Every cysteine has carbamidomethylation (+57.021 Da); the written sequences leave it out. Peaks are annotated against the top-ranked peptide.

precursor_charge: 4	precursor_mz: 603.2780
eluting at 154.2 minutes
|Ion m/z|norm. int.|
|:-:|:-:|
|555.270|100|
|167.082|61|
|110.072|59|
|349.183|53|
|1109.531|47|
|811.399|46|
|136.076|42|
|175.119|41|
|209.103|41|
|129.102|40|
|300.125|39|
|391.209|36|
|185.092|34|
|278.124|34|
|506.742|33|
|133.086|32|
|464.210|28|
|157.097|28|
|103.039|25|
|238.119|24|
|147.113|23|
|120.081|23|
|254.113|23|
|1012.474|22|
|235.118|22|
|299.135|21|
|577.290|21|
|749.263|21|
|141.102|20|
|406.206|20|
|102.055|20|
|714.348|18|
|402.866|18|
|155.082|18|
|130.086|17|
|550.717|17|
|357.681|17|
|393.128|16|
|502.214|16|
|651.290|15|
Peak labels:
- 175.119: y_1
- 349.183: y_3
- 464.210: y_4
- 577.290: y_5
- 714.348: y_6
- 357.681: y_6^2
- 811.399: y_7
- 406.206: y_7^2
- 1012.474: y_10
- 506.742: y_10^2
- 1109.531: y_11
- 555.270: y_11^2
- 402.866: y_12^3
- 209.103: b_2
- 749.263: b_6
- 651.290: b_12^2
- 278.124: b_3-H3PO4
- 391.209: b_4-H3PO4
- 155.082: int PG
- 157.097: int SP-CO
- 167.082: int SP-H2O
- 185.092: int SP
- 235.118: int PH
- 299.135: int PGGS
- 102.055: immonium E
- 110.072: immonium H
Top hit: AHS[Phospho]LMELSPSAPPGGSPHLDSSR (prob. 80%); AHSLMELS[Phospho]PSAPPGGSPHLDSSR (prob. 15%)
Localization is not certain.
Taxon: Homo sapiens | Neutral mass: 2409.083 Da

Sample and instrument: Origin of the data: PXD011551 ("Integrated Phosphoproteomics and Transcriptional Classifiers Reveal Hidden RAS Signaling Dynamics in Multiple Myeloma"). Species sampled: Homo sapiens. Sample conditions: health: multiple myeloma; strain: MM.1S; extract: phosphopeptide enrichment (Fe3+-IMAC). For digestion, trypsin was used. Measured on Q Exactive Plus (HCD).